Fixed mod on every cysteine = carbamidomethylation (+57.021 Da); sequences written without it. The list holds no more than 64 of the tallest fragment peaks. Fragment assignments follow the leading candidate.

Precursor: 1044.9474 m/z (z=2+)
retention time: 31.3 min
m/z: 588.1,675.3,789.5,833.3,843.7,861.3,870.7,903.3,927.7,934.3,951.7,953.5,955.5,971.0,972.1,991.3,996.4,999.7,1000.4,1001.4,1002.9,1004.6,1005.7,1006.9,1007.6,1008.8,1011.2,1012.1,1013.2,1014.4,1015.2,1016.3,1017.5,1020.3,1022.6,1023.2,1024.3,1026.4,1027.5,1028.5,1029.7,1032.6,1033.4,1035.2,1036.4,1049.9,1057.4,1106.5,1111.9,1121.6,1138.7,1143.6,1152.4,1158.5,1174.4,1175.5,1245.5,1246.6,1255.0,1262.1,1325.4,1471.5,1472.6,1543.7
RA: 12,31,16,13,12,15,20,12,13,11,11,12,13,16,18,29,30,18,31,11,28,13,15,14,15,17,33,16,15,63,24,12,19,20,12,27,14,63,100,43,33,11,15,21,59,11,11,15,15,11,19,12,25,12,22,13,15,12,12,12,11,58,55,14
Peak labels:
- 588.1: y4
- 675.3: y5 +S
- 1014.4: y8 +PEI
- 1174.4: y9 +C
- 1245.5: y10 +A
- 1471.5: y12 +PE
- 1057.4: b9-H2O
- 1015.2: y8 iso1
- 1175.5: y9 iso1
- 1246.6: y10 iso1
- 1472.6: y12 iso1
First choice: QNCSQPEACPEISHFER - highly likely
Molecular formula: C85H129N27O31S2
Theoretical neutral mass: 2087.8789 Da
Precursor error: +0.6 ppm
Bond coverage: 6 of 16
Species: Mus musculus

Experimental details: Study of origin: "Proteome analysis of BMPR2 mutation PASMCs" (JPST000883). The origin of the sample is Mus musculus. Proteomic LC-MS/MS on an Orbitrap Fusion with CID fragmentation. Recorded for this sample: material: pulmonary artery smooth muscle cells; treatment: hypoxia. Protease used: trypsin. Instrument used: Orbitrap Fusion ETD. Fragment masses are of low resolution, good to about 0.5 m/z.